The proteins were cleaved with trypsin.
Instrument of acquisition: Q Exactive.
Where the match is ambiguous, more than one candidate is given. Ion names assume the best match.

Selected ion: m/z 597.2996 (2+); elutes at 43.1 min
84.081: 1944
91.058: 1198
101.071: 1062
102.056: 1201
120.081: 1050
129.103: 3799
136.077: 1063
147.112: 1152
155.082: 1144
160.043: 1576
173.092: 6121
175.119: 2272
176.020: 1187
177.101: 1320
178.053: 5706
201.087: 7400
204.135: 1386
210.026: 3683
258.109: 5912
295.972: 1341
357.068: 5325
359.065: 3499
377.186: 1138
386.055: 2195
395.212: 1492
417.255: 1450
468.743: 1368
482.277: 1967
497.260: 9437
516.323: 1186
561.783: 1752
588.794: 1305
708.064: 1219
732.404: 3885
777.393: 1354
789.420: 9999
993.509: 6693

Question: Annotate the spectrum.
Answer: 175.119 [y1]; 417.255 [y3]; 516.323 [y4]; 732.404 [y6]; 789.420 [y7]; 395.212 [y7++]; 468.743 [y8++]; 993.509 [y9]; 497.260 [y9++]; 561.783 [y10++]; 201.087 [b2]; 258.109 [b3]; 173.092 [a2]; 588.794 [precursor-NH3++]; 84.081 [immonium K-NH3]; 102.056 [immonium E]; 120.081 [immonium F]

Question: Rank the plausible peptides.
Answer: AEGFGSEVKNR
Certainty: very high, 99%

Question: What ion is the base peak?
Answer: m/z 789.420 = y7; the last 7 residues (GSEVKNR), charge 1+.

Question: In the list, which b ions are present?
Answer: b2 and b3.